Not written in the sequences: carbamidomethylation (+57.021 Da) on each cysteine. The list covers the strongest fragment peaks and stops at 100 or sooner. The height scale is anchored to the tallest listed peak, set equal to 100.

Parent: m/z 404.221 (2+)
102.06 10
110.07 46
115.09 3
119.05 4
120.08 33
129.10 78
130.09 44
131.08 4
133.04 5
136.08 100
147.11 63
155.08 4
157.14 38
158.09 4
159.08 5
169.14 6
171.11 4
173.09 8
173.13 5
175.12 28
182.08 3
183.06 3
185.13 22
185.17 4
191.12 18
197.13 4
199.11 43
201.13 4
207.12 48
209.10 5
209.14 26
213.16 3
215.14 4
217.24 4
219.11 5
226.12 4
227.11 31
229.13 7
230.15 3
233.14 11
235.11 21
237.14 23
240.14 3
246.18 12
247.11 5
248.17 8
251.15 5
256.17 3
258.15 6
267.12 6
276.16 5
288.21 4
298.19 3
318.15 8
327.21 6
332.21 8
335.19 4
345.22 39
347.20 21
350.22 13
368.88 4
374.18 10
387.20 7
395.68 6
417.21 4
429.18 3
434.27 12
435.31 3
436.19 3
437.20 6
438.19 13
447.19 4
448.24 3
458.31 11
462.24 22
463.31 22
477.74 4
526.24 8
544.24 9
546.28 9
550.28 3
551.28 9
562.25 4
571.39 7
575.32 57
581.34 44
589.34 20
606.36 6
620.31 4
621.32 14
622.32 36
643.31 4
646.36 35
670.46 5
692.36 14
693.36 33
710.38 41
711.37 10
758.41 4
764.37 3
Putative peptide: PEFSTVK
Match confidence: high, 95%
Formula: C37H58N8O12
Calculated monoisotopic mass: 806.4174 Da
Cleavages seen: 5 of 6
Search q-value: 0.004
Peptide ends: one end was not made by the enzyme
Ions assigned:
Imm-E 102.06
Imm-F 120.08
y1-H2O 129.10
y1-NH3 130.09
y1 147.11
a2 199.11
b2-H2O 209.10
b2 227.11
y2 246.18
b3 374.18
y4 434.27
b5-H2O 544.24
b5 562.25
y5 581.34
b6-H2O 643.31
y6-NH3 693.36
y6 710.38

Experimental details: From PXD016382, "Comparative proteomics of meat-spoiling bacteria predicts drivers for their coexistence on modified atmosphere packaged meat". Experimental condition: material: bacterial cells; medium: meat simulation medium; time: exponential growth phase. For digestion, trypsin was used. Instrument: Q Exactive HF-X (fragmentation by HCD).